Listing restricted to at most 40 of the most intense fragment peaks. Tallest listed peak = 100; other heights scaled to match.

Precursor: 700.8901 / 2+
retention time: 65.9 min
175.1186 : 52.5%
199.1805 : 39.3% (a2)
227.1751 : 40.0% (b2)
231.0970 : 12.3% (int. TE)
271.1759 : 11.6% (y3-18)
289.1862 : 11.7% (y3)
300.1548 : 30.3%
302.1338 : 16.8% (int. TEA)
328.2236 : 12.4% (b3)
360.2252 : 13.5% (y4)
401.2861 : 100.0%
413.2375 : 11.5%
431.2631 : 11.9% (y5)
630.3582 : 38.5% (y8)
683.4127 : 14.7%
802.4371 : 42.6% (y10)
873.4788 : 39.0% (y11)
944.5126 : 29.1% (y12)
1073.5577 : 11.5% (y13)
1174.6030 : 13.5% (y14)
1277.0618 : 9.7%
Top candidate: ILTEAATAGAAAAAAK [0.99]
Elemental formula: C60H105N17O21
Precursor mass error: -1.0 ppm
Organism: Chlamydomonas reinhardtii
Order not fixed by the main ion series: T7-A8, G9-A11, A14-K16

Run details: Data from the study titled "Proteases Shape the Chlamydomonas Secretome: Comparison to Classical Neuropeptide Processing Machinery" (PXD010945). Material from Chlamydomonas reinhardtii was analysed. Recorded for this sample: material: soluble secretome of mating gametes; extract: SDS-PAGE gel slice, tryptic digest. Protease for the digest: trypsin. Which instrument? Orbitrap Fusion.